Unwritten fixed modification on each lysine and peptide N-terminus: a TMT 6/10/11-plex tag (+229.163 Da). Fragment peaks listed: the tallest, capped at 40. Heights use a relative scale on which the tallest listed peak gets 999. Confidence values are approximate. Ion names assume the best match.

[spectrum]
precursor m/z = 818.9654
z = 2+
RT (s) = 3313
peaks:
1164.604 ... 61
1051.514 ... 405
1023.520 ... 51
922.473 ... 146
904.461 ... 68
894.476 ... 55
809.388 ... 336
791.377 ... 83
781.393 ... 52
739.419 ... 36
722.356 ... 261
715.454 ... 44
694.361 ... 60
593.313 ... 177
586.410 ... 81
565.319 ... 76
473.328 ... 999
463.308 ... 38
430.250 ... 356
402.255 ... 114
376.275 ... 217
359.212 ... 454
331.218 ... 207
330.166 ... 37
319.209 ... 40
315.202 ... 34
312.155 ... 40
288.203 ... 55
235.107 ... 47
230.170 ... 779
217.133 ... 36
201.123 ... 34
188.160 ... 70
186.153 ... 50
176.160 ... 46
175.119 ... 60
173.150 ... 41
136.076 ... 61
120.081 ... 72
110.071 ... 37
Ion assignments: [(473.328, "y(2)"), (230.170, "intact tag"), (359.212, "b(1)"), (1051.514, "b(7)"), (430.250, "b(2)"), (809.388, "b(5)"), (722.356, "b(4)"), (376.275, "y(1)"), (331.218, "a(1)"), (593.313, "b(3)"), (922.473, "b(6)"), (402.255, "a(2)"), (791.377, "b(5)-H2O"), (586.410, "y(3)"), (565.319, "a(3)"), (904.461, "b(6)-H2O"), (1164.604, "b(8)"), (136.076, "immonium Y"), (694.361, "a(4)"), (894.476, "a(6)"), (781.393, "a(5)"), (1023.520, "a(7)"), (235.107, "internal AY"), (715.454, "y(4)"), (312.155, "internal ESI-H2O"), (330.166, "internal ESI"), (201.123, "internal SI")]
Top candidate: EAYESIEIPK (99%)
Mods: only the fixed ones; Calculated monoisotopic mass: 1635.9125 Da; Matched intensity: 90%; Protein match: ATP synthase subunit d, mitochondrial (KIW84_065019, A0A9D4WDD3); Location: 81-90

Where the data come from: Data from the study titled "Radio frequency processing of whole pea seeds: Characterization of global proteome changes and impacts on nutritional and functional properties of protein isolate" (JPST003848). Source organism: Lathyrus oleraceus subsp. oleraceus. The sample: material: seed protein isolate. Digest: trypsin. Acquisition details: instrument Q Exactive, fragmentation HCD.